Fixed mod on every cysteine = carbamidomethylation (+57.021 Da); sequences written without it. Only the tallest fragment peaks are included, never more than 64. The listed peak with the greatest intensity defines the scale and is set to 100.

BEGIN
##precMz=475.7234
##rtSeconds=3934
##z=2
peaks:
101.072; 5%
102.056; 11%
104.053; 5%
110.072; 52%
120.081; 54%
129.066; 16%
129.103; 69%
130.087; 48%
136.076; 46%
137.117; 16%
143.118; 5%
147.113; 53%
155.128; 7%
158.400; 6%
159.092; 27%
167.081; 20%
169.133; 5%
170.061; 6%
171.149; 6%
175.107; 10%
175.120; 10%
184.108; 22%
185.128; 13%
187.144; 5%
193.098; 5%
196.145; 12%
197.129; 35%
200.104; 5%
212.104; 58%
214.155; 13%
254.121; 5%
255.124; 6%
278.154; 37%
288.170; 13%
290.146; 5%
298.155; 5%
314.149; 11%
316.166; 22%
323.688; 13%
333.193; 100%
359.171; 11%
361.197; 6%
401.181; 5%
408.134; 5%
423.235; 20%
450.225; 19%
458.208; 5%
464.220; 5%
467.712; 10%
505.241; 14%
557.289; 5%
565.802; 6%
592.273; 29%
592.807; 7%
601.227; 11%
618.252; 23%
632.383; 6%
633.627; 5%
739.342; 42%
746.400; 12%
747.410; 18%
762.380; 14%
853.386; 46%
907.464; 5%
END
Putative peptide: PNFSGN[+0.9840]WK
Confidence: 99%
PTMs: deamidation on N6
Share of listed intensity explained: 53%
Bonds covered: 6 of 7
Source protein: Cellular retinoic acid-binding protein 2 (CRABP2, P29373)
Measured neutral mass: 949.432 Da
Order taken from the database: G5-N6
Annotation:
  120.081 F immonium
  129.103 y1-H2O
  130.087 y1-NH3
  147.113 y1
  159.092 W immonium
  184.108 a2
  212.104 b2
  316.166 y2-NH3
  333.193 y2
  359.171 b3
  505.241 y4
  592.273 y5
  601.227 b6-NH3
  618.252 b6
  739.342 y6
  853.386 y7

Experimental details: The sample was taken from Homo sapiens. Digestion protease: trypsin. Fragmented by HCD.